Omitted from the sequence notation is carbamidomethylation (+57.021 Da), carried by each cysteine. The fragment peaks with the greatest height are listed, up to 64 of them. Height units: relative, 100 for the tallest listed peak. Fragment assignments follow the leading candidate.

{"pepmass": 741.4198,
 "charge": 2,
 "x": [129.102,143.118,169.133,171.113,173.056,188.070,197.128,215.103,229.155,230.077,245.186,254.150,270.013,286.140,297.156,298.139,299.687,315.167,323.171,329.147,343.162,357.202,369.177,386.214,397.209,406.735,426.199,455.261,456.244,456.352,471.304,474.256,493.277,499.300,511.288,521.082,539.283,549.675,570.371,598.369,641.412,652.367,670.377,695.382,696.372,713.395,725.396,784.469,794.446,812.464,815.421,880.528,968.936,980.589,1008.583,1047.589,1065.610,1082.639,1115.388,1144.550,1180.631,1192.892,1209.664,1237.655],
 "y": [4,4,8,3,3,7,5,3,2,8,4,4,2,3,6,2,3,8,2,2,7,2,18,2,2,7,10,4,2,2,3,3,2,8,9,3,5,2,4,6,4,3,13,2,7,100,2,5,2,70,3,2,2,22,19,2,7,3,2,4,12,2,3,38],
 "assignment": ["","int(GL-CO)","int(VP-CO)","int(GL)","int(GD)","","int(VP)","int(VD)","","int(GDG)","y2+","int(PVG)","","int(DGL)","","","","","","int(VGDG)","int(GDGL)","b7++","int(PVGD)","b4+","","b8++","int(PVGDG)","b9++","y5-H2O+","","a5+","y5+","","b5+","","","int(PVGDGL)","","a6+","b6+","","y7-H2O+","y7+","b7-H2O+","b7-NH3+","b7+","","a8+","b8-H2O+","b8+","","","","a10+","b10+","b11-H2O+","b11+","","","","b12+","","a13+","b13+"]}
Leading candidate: RTGAIVDVPVGDGLL, high, 99%
Mods: none; Calculated monoisotopic mass: 1480.8249 Da; Cleavages seen: 10 of 14; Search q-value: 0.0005; Protein: ATP synthase subunit alpha, mitochondrial (atp-1, Q9XXK1); Organism: Caenorhabditis elegans; Peptide ends: one end was not made by the enzyme; Stretches of unproven order: R1-A4

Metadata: The sample material stems from Caenorhabditis elegans. Proteins were digested with chymotrypsin.